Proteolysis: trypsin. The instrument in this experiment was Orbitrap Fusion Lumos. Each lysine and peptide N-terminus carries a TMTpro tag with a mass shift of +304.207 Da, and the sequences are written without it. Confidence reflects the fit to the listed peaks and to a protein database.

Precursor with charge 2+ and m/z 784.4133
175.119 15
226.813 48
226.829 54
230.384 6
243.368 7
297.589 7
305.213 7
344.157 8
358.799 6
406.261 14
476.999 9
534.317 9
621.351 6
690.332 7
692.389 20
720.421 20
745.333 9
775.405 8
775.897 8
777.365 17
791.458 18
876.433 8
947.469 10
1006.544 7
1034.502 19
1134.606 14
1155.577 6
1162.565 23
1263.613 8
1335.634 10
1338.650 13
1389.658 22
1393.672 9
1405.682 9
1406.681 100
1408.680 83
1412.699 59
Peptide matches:
#1 TQSAVSQQMQR	almost certain, 99%
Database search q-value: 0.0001 | Precursor neutral mass: 1566.812 Da | Stretches of unproven order: M9-Q10
Identified fragments:
* 175.119 = y1
* 305.213 = tag ion
* 344.157 = SQQ internal
* 406.261 = b1
* 534.317 = b2
* 621.351 = b3
* 690.332 = y5
* 692.389 = b4
* 775.405 = parent-H2O++
* 775.897 = parent-NH3++
* 777.365 = y6
* 791.458 = b5
* 876.433 = y7
* 947.469 = y8
* 1006.544 = b7
* 1034.502 = y9
* 1134.606 = b8
* 1162.565 = y10